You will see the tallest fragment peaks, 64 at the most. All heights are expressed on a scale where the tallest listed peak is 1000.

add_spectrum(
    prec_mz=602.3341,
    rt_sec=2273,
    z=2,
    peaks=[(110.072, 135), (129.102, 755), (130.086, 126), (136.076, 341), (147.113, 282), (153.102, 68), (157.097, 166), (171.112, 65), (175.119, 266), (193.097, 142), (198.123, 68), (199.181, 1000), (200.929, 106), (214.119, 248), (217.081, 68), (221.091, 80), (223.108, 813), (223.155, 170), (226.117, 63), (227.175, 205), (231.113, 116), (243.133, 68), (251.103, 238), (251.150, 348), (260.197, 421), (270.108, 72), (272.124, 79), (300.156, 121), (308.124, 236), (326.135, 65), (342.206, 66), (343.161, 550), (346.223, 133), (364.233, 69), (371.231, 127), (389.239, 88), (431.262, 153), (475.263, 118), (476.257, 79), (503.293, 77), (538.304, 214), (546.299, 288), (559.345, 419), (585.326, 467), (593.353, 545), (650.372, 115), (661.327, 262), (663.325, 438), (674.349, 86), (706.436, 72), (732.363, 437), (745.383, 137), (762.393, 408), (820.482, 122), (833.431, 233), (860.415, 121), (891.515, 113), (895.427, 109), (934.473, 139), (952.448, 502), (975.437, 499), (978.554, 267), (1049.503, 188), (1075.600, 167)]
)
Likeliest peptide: (cam)-APSANLPHALR
Reliability: outside chance
Could also be: nothing close
Explained peaks:
110.072: immonium H
175.119: y1
198.123: a2
226.117: b2
538.304: y10^2
593.353: y5
706.436: y6
820.482: y7
891.515: y8
978.554: y9
1075.600: y10

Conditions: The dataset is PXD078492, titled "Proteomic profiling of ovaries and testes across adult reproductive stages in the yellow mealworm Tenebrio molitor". Organism of origin: Tenebrio molitor. Gonad proteins digested to peptides; EASY-nLC 1200 with C18 trap and 15 cm analytical column, 120-min gradient, Q Exactive HF, data-dependent acquisition. Conditions of this sample: material: ovary; time: 1 days post-eclosion. The proteins underwent trypsin digestion. The fragmentation method was HCD, and the measurements were made on Q Exactive HF.